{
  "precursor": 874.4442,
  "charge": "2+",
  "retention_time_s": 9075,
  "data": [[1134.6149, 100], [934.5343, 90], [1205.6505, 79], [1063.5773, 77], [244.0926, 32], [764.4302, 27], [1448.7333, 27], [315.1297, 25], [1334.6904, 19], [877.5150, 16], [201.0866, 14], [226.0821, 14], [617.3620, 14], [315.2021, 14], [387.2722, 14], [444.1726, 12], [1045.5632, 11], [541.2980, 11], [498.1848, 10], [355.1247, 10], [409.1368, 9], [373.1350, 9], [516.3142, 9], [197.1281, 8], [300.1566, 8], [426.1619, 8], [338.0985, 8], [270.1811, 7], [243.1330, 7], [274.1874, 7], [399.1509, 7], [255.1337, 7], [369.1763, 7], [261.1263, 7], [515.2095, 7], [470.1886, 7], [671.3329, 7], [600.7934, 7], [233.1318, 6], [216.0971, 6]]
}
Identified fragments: int. AE at 201.0866; int. EN-CO at 216.0971; int. EN-H2O at 226.0821; int. EL at 243.1330; int. EN at 244.0926; y2 at 274.1874; b3 at 300.1566; int. AEN at 315.1297; int. ENE-H2O at 355.1247; int. ENE at 373.1350; y3 at 387.2722; int. AENE at 444.1726; y4 at 516.3142; y5 at 617.3620; y6 at 764.4302; y7 at 877.5150; y8 at 934.5343; y9-H2O at 1045.5632; y9 at 1063.5773; y10 at 1134.6149; y11 at 1205.6505; y12 at 1334.6904; y13 at 1448.7333
Best candidate: VAENEAAEGLFTELVR
Match probability: 99%
Mods: none; Elemental formula: C76H122N20O27; Precursor mass error: -2.8 ppm; Backbone bonds with an ion: 12 of 15; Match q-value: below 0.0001; Protein match: Light-independent protochlorophyllide reductase subunit B (bchB, Q9F715); Protein positions: 127-142; Taxon: Chlorobaculum tepidum; Observed mass: 1746.874 Da

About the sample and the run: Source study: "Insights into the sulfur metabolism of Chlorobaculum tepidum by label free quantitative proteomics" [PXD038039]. The biological source of the sample is Chlorobaculum tepidum TLS. Protein cleavage by trypsin. Fragmentation was carried out by HCD.